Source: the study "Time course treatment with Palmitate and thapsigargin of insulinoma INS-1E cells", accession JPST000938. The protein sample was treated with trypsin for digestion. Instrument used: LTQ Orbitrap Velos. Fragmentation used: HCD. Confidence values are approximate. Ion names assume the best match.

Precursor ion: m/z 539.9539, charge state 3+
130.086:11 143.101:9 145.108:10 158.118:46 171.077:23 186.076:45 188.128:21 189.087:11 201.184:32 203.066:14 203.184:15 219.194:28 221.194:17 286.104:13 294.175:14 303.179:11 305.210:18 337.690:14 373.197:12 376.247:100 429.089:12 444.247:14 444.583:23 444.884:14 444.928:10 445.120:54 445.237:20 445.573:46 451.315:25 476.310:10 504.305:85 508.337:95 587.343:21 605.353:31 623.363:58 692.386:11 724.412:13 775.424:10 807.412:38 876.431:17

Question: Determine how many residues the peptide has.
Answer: Peptide length = 10 residues.

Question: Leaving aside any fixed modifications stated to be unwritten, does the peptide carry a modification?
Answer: Yes, specifically an iTRAQ 8-plex tag on the N-terminus and an iTRAQ 8-plex tag on K10.

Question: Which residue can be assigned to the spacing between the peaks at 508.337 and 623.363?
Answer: The gap comes to 115.026. The residue that fits is aspartate (D), residue mass 115.027.

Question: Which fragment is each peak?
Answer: 451.315 -> y1 | 508.337 -> y2 | 623.363 -> y3 | 724.412 -> y4 | 376.247 -> b1 | 504.305 -> b2 | 605.353 -> b3 | 692.386 -> b4 | 807.412 -> b5 | 303.179 -> y3-18(2+) | 587.343 -> b3-18 | 876.431 -> b6-18 | 476.310 -> a2 | 171.077 -> int TS-18 | 189.087 -> int TS | 203.066 -> int SD | 305.210 -> cleaved tag

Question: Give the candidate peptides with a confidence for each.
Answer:
1. (+304.21)-AQTSDSTDGK(+304.21) (almost certain, 99%)

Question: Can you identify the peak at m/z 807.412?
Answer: m/z 807.412: b5, the first 5 residues (AQTSD), charge 1+.

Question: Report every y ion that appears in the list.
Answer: y1, y2, y3 and y4.